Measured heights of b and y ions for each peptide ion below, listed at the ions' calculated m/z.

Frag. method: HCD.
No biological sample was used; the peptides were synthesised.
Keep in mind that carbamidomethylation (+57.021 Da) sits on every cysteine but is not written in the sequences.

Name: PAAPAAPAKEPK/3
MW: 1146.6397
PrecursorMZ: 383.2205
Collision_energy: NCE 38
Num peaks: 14
147.113 20 y1
169.097 85 b2
240.134 100 b3
244.166 65 y2
335.200 6 y6²⁺
337.187 31 b4
373.208 6 y3
408.224 52 b5
479.261 12 b6
501.303 7 y4
572.340 13 y5
669.393 19 y6
740.430 4 y7
811.467 6 y8

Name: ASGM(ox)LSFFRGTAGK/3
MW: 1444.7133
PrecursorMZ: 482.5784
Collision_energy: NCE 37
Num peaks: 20
147.113 33 y1
159.076 25 b2
204.134 36 y2
216.098 2 b3
275.171 17 y3
363.133 2 b4
368.709 6 y7²⁺
376.219 2 y4
433.241 12 y5
442.243 19 y8²⁺
485.759 64 y9²⁺
542.301 43 y10²⁺
589.342 10 y6
615.819 5 y11²⁺
644.329 5 y12²⁺
687.845 5 y13²⁺
736.410 36 y7
883.478 50 y8
970.510 100 y9
1083.595 43 y10

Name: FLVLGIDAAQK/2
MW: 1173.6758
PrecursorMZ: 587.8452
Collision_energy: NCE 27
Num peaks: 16
147.113 6 y1
261.160 100 b2
275.171 5 y2
346.208 4 y3
360.228 54 b3
408.235 5 y8²⁺
417.246 8 y4
457.769 5 y9²⁺
473.312 4 b4
530.334 3 b5
532.273 9 y5
645.357 10 y6
702.378 88 y7
815.462 74 y8
914.531 57 y9
1027.615 3 y10

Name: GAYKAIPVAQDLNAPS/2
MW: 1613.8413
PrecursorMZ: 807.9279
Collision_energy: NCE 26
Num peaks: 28
203.103 100 y2
274.140 15 y3
292.129 1 b3
388.183 2 y4
420.224 4 b4
436.255 1 b9²⁺
491.261 15 b5
500.285 1 b10²⁺
501.267 1 y5
557.798 6 b11²⁺
604.345 63 b6
614.340 3 b12²⁺
671.362 3 b13²⁺
701.398 2 b7
706.880 45 b14²⁺
744.352 2 y7
755.407 2 b15²⁺
800.466 12 b8
815.389 2 y8
871.504 8 b9
999.562 6 b10
1011.511 23 y10
1114.589 6 b11
1124.595 1 y11
1227.673 6 b12
1323.727 1 y13
1341.716 9 b13
1412.753 30 b14

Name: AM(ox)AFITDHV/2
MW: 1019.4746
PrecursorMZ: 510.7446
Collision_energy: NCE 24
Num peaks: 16
118.086 1 y1
219.080 41 b2
255.145 6 y2
290.117 25 b3
370.172 4 y3
437.185 9 b4
452.205 4 b8²⁺
471.220 21 y4
475.226 16 y8²⁺
550.269 5 b5
584.304 26 y5
651.317 1 b6
731.372 35 y6
766.344 1 b7
802.409 100 y7
949.445 1 y8

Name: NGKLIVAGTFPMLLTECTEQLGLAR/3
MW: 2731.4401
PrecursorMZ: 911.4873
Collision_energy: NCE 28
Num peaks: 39
175.119 23 y1
246.156 50 y2
300.167 7 b3
359.240 25 y3
413.251 16 b4
416.262 91 y4
427.758 5 b9²⁺
501.293 8 b10²⁺
524.266 12 y9²⁺
526.335 37 b5
529.346 44 y5
549.819 19 b11²⁺
588.788 6 y10²⁺
615.339 17 b12²⁺
625.403 42 b6
639.311 12 y11²⁺
657.404 39 y6
671.881 24 b13²⁺
695.853 6 y12²⁺
696.440 18 b7
728.423 7 b14²⁺
752.395 6 y13²⁺
753.462 11 b8
778.947 8 b15²⁺
786.447 40 y7
854.509 31 b9
866.442 43 y15²⁺
887.495 54 y8
939.976 8 y16²⁺
1001.578 51 b10
1047.525 91 y9
1176.568 64 y10
1229.671 26 b12
1277.615 100 y11
1342.755 16 b13
1390.699 40 y12
1455.839 9 b14
1503.784 13 y13
1731.877 6 y15

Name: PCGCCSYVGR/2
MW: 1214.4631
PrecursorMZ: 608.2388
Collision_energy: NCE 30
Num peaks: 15
175.119 8 y1
232.140 22 y2
258.091 46 b2
315.112 9 b3
331.209 10 y3
475.143 7 b4
494.272 9 y4
559.712 34 y9²⁺
581.304 20 y5
635.173 3 b5
741.335 24 y6
885.269 4 b7
901.365 14 y7
958.387 100 y8
1118.418 60 y9

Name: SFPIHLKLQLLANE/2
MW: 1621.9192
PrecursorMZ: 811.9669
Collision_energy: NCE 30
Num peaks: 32
148.060 16 y1
235.108 75 b2
262.103 100 y2
332.160 55 b3
333.140 34 y3
445.245 8 b4
446.225 18 y4
532.816 10 b9²⁺
559.309 11 y5
582.303 39 b5
589.358 35 b10²⁺
589.848 35 y10²⁺
645.900 12 b11²⁺
646.390 11 y11²⁺
681.419 8 b12²⁺
687.367 4 y6
694.917 28 y12²⁺
695.388 57 b6
738.440 6 b13²⁺
768.451 3 y13²⁺
800.451 2 y7
823.482 12 b7
928.546 24 y8
936.567 18 b8
1041.630 22 y9
1064.625 30 b9
1177.709 28 b10
1178.689 45 y10
1290.793 24 b11
1291.773 21 y11
1361.830 16 b12
1388.826 10 y12

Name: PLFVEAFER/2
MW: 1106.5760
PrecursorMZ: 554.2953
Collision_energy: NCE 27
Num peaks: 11
175.119 17 y1
211.144 98 b2
358.213 27 b3
451.230 8 y3
457.281 14 b4
522.267 18 y4
586.324 9 b5
651.310 37 y5
750.378 48 y6
897.446 100 y7
1010.531 19 y8

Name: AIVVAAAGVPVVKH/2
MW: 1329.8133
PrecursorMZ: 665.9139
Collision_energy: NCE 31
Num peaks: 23
156.077 54 y1
185.128 58 b2
284.172 13 y2
284.197 100 b3
383.265 36 b4
439.266 6 y9²⁺
454.302 31 b5
474.785 10 y10²⁺
482.309 2 y4
524.319 32 y11²⁺
525.340 26 b6
573.853 26 y12²⁺
579.361 84 y5
596.377 14 b7
653.398 17 b8
678.430 12 y6
735.451 57 y7
752.466 9 b9
806.488 55 y8
877.525 74 y9
948.562 82 y10
1047.631 36 y11
1146.699 13 y12

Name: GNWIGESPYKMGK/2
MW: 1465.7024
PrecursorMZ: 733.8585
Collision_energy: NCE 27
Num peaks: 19
147.113 5 y1
172.072 4 b2
204.134 14 y2
335.175 10 y3
358.151 57 b3
463.270 5 y4
471.235 10 b4
498.745 2 y9²⁺
528.257 3 b5
555.287 5 y10²⁺
648.326 24 y11²⁺
705.348 12 y12²⁺
723.386 18 y6
810.418 21 y7
939.460 11 y8
996.482 100 y9
1109.566 33 y10
1263.583 6 b11
1295.645 3 y11

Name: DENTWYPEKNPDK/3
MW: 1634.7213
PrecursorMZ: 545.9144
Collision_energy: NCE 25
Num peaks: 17
147.113 11 y1
245.077 42 b2
359.120 6 b3
359.193 6 y3
414.217 25 y7²⁺
460.167 6 b4
473.235 3 y4
495.748 26 y8²⁺
588.788 22 y9²⁺
601.330 3 y5
639.312 26 y10²⁺
646.247 2 b5
696.333 100 y11²⁺
730.373 3 y6
760.854 3 y12²⁺
827.426 29 y7
990.489 8 y8

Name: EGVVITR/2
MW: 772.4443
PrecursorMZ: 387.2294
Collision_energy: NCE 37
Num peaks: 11
175.119 62 y1
187.071 21 b2
244.663 1 y4²⁺
276.167 62 y2
286.140 3 b3
385.208 1 b4
389.251 100 y3
488.319 72 y4
498.292 1 b5
587.388 6 y5
644.409 7 y6